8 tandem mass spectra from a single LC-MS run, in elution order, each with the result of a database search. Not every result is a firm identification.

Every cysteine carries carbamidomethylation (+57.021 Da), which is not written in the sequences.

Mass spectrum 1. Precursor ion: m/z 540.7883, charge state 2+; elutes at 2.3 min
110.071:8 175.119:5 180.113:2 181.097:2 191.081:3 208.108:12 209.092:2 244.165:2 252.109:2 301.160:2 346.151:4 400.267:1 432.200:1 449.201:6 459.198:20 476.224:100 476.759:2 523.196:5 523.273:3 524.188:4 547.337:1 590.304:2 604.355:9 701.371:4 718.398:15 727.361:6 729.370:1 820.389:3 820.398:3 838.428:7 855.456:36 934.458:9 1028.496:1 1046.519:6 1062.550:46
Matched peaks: 244.165 y2 +PK; 400.267 y3 +R; 547.337 y4 +F; 604.355 y5 +G; 718.398 y6 +N; 855.456 y7 +H; 476.759 y8++ +P; 934.458 b8; 701.371 y6-NH3; 838.428 y7-NH3; 208.108 b2-H2O; 209.092 b2-NH3; 346.151 b3-NH3; 820.389 b7-NH3; 110.071 immonium H
First choice: QPHNGFRPK (99%)

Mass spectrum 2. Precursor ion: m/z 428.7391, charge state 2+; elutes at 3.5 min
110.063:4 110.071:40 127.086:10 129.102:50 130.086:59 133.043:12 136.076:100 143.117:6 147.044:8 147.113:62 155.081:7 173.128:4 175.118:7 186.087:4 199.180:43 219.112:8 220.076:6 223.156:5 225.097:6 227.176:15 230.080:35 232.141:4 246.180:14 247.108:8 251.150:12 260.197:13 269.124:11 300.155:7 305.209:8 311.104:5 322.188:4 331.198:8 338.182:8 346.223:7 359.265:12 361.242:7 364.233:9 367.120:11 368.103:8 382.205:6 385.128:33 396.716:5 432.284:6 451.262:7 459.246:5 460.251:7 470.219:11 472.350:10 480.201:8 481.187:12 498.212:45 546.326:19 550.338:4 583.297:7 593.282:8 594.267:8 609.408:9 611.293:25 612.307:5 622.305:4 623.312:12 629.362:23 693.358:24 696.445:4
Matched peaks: 147.113 y1 +K; 246.180 y2 +V; 359.265 y3 +L; 472.350 y4 +L; 609.408 y5 +H; 305.209 y5++; 696.445 y6 +S; 385.128 b3 +CSH; 498.212 b4 +L; 611.293 b5 +L; 129.102 y1-H2O; 130.086 y1-NH3; 367.120 b3-H2O; 480.201 b4-H2O; 593.282 b5-H2O; 133.043 a1; 220.076 a2; 470.219 a4; 583.297 a5; 338.182 internal SHL; 364.233 internal HLL; 110.071 immonium H
First choice: CSHLLVK (99%)

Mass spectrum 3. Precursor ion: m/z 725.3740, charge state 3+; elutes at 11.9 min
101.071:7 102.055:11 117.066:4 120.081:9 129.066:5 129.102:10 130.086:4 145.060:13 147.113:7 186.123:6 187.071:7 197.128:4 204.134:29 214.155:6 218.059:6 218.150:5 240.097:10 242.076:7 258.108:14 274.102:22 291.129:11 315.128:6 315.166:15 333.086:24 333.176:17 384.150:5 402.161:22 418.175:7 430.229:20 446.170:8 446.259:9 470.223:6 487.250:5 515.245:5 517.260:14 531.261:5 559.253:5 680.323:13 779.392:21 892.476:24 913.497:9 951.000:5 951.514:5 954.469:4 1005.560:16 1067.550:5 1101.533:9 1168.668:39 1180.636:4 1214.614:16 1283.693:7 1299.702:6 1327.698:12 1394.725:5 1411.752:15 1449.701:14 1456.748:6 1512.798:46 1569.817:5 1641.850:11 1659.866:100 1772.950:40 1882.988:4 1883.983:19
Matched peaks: 147.113 y1 +K; 204.134 y2 +G; 333.176 y3 +E; 446.259 y4 +L; 913.497 y8; 1168.668 y10 +VR; 1283.693 y11 +D; 1411.752 y12 +Q; 1512.798 y13 +T; 1659.866 y14 +F; 1772.950 y15 +I; 951.000 y16++ +Q; 145.060 b2 +SG; 274.102 b3 +E; 402.161 b4 +Q; 515.245 b5 +I; 129.102 y1-H2O; 130.086 y1-NH3; 186.123 y2-H2O; 315.166 y3-H2O; 1394.725 y12-NH3; 1641.850 y14-H2O; 1882.988 y16-H2O; 1883.983 y16-NH3; 384.150 b4-H2O; 117.066 a2; 487.250 a5; 187.071 internal GE; 240.097 internal EQ-H2O; 258.108 internal EQ; 315.128 internal GEQ; 101.071 immonium Q; 102.055 immonium E; 120.081 immonium F
First choice: SGEQIFTQDVRPEQLLEGK (99%)

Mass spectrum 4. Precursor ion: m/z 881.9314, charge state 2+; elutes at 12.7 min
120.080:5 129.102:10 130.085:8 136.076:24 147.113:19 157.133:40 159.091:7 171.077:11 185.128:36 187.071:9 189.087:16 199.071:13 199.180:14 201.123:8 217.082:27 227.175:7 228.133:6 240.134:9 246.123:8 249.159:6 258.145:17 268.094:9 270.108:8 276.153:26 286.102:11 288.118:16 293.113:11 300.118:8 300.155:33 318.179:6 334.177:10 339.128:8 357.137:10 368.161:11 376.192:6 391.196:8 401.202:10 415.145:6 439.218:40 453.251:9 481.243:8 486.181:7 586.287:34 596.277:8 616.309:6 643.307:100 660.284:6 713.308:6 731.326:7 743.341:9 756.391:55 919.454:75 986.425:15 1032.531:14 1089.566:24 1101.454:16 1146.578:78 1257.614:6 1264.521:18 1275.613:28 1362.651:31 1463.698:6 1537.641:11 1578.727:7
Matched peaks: 147.113 y1 +K; 276.153 y2 +E; 439.218 y3 +Y; 586.287 y4 +F; 643.307 y5 +G; 756.391 y6 +L; 919.454 y7 +Y; 1032.531 y8 +I; 1089.566 y9 +G; 1146.578 y10 +G; 1275.613 y11 +E; 1362.651 y12 +S; 1463.698 y13 +T; 1578.727 y14 +D; 185.128 b2 +IA; 300.155 b3 +D; 401.202 b4 +T; 731.326 b8; 129.102 y1-H2O; 130.085 y1-NH3; 258.145 y2-H2O; 1257.614 y11-H2O; 713.308 b8-H2O; 157.133 a2; 171.077 internal TS-H2O; 187.071 internal AD; 189.087 internal TS; 199.071 internal DT-H2O; 217.082 internal DT; 228.133 internal GGI; 270.108 internal ADT-H2O; 288.118 internal ADT; 293.113 internal YE; 318.179 internal LGF; 334.177 internal GIY; 368.161 internal GFY; 391.196 internal GGIY; 481.243 internal YLGF; 120.080 immonium F; 136.076 immonium Y
First choice: IADTSEGGIYLGFYEK (99%)

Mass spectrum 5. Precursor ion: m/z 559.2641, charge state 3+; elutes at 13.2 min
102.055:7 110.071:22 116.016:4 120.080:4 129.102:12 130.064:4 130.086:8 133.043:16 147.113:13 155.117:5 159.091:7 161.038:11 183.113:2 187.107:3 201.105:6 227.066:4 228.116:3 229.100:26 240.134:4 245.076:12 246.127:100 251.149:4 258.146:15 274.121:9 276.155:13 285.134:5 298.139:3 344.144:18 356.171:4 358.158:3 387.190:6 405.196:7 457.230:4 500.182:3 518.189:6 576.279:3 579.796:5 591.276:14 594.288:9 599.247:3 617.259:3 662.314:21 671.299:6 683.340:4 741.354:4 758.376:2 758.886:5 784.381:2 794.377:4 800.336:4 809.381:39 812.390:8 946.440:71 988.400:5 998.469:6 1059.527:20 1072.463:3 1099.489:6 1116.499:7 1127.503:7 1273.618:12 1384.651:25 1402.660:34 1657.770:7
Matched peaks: 147.113 y1 +K; 276.155 y2 +E; 405.196 y3 +E; 591.276 y4 +W; 662.314 y5 +A; 809.381 y6 +F; 946.440 y7 +H; 1059.527 y8 +I; 579.796 y9++ +V; 1273.618 y10 +D; 1402.660 y11 +E; 758.376 y12++ +I; 274.121 b2 +CI; 518.189 b4 +ED; 617.259 b5 +V; 129.102 y1-H2O; 130.086 y1-NH3; 258.146 y2-H2O; 387.190 y3-H2O; 1384.651 y11-H2O; 500.182 b4-H2O; 599.247 b5-H2O; 133.043 a1; 246.127 a2; 227.066 internal ED-H2O; 245.076 internal ED; 251.149 internal IH; 285.134 internal HF; 344.144 internal EDV; 356.171 internal HFA; 358.158 internal IED; 457.230 internal IEDV; 102.055 immonium E; 110.071 immonium H; 120.080 immonium F; 159.091 immonium W
First choice: CIEDVIHFAWEEK (99%)

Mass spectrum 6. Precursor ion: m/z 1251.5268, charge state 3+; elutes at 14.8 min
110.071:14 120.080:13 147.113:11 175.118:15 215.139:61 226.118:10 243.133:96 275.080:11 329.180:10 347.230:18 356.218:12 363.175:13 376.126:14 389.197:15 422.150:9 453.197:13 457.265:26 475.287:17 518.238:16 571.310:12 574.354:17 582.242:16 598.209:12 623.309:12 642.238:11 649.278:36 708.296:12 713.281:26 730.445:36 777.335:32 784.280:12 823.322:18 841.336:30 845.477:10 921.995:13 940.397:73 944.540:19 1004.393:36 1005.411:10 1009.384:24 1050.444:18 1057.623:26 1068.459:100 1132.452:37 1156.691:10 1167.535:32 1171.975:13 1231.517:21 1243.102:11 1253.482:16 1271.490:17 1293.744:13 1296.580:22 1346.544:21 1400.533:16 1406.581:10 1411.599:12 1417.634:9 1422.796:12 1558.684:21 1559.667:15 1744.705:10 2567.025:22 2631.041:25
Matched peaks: 175.118 y1 +R; 453.197 y3 +MM[Oxidation]; 582.242 y4 +E; 713.281 y5 +M; 841.336 y6 +Q; 1004.393 y7 +Y; 1132.452 y8 +Q; 1231.517 y9 +V; 2631.041 y21; 243.133 b2 +LE; 356.218 b3 +I; 457.265 b4 +T; 571.310 b5 +N; 389.197 y3-CH4SO; 518.238 y4-CH4SO; 649.278 y5-CH4SO; 777.335 y6-CH4SO; 823.322 y6-H2O; 940.397 y7-CH4SO; 1068.459 y8-CH4SO; 1167.535 y9-CH4SO; 1411.599 y11-CH4SO; 215.139 a2; 329.180 internal ITN; 363.175 internal PQH; 376.126 internal TNC; 422.150 internal NCF; 708.296 internal PQHTED; 110.071 immonium H; 120.080 immonium F
First choice: LEITNCFPFPQHTEDDADFDEVQYQMEMM[Oxidation]R (50%); or LEITNCFPFPQHTEDDADFDEVQYQMEM[Oxidation]MR (40%)
The peaks do not settle the modification site.

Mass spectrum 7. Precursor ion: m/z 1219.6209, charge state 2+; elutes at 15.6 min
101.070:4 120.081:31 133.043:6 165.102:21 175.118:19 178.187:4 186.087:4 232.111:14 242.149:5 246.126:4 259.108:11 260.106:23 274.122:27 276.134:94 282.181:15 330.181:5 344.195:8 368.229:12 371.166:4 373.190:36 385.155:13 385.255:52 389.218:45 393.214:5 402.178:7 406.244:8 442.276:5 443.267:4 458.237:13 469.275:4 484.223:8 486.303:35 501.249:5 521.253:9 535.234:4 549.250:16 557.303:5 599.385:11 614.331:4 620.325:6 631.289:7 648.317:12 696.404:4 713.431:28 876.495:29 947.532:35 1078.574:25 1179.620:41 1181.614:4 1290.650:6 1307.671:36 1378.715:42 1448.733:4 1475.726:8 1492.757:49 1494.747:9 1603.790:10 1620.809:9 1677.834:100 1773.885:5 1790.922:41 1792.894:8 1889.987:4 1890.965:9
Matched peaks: 175.118 y1 +R; 385.255 y3 +PL; 486.303 y4 +T; 599.385 y5 +I; 713.431 y6 +N; 876.495 y7 +Y; 947.532 y8 +A; 1078.574 y9 +M; 1179.620 y10 +T; 1307.671 y11 +Q; 1378.715 y12 +A; 1492.757 y13 +N; 1620.809 y14 +Q; 1677.834 y15 +G; 1790.922 y16 +L; 1889.987 y17 +V; 276.134 b2 +FQ; 389.218 b3 +L; 549.250 b4 +C; 648.317 b5 +V; 368.229 y3-NH3; 469.275 y4-NH3; 696.404 y6-NH3; 1290.650 y11-NH3; 1475.726 y13-NH3; 1603.790 y14-NH3; 1773.885 y16-NH3; 259.108 b2-NH3; 631.289 b5-NH3; 521.253 a4; 620.325 a5; 186.087 internal GQ; 232.111 internal CV-CO; 242.149 internal QL; 246.126 internal LC-CO; 260.106 internal CV; 274.122 internal LC; 371.166 internal GQNA; 373.190 internal LCV; 402.178 internal QLC; 501.249 internal QLCV; 101.070 immonium Q; 120.081 immonium F; 133.043 immonium C(cam)
First choice: FQLCVLGQNAQTMAYNITPLR (99%)

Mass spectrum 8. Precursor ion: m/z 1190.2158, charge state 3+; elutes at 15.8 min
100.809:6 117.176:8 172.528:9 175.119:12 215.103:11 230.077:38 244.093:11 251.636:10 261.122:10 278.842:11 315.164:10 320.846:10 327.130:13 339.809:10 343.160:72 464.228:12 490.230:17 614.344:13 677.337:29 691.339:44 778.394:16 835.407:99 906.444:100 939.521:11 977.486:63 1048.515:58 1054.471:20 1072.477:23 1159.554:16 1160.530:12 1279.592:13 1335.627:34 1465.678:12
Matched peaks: 175.119 y1 +R; 464.228 y4 +MTG; 677.337 y7 +GGV; 778.394 y8 +T; 835.407 y9 +G; 906.444 y10 +A; 977.486 y11 +A; 1048.515 y12 +A; 1335.627 y15 +GTE; 230.077 b2 +ND; 343.160 b3 +L; 490.230 b4 +F; 1159.554 y13-H2O; 1160.530 y13-NH3; 315.164 a3; 215.103 internal VD; 244.093 internal NE
First choice: NDLFLSEVFHQAM[Oxidation]VDVNEEGTEAAAGTGGVMTGR (90%)

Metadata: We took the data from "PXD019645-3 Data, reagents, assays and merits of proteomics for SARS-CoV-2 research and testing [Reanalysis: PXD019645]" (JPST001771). The study provides deep proteomes of cell line models used in SARS-CoV-2 research (Calu-3, Caco-2, ACE2-transfected A549, Vero E6) and follows proteome changes upon SARS-CoV-2 infection of Vero E6 cells. It also builds spectral libraries for DIA and PRM assays of viral proteins. Recorded for this sample: material: cells. The protein sample was treated with trypsin for digestion. Instrument of acquisition: Orbitrap Fusion Lumos.